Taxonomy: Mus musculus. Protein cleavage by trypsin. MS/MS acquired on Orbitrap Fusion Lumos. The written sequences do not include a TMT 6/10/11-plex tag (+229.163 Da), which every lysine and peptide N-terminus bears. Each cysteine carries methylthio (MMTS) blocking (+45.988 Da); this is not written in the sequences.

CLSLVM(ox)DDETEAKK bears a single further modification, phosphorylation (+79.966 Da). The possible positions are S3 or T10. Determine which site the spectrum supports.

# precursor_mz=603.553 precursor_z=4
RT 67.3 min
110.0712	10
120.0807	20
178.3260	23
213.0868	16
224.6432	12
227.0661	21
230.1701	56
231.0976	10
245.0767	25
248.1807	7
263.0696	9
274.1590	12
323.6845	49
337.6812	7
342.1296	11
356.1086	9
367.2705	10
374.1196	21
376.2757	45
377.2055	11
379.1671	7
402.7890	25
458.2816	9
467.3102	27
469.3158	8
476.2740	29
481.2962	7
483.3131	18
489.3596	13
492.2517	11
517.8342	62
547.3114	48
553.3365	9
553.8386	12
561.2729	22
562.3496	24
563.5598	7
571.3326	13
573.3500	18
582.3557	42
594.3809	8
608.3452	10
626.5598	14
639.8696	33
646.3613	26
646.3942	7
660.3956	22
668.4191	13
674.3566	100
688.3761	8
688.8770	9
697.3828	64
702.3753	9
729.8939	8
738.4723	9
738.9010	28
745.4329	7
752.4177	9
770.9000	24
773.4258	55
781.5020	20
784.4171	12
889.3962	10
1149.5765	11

The signal assigned to y5^2+ at 517.8342, y6^2+ at 582.3557 and y8^2+ at 697.3828 is compatible with S3 and not with T10. The modified site is S3, giving CLS(ph)LVM(ox)DDETEAKK.

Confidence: confident, 99%
Ions assigned:
  674.3566 b4-98
  697.3828 y8^2+
  517.8342 y5^2+
  230.1701 cleaved tag
  773.4258 b5-98
  376.2757 y1
  582.3557 y6^2+
  639.8696 y7^2+
  738.9010 y9-64^2+
  467.3102 y4^2+
  245.0767 internal DE
  402.7890 y3^2+
  770.9000 y9^2+
  561.2729 b3-98
  227.0661 internal DE-18
  573.3500 y6-18^2+
  213.0868 internal ET-18
  492.2517 b2
  231.0976 internal ET
  367.2705 y2^2+
  688.8770 y8-18^2+ 13C
  263.0696 internal M(ox)D
  688.3761 y8-18^2+
  379.1671 b1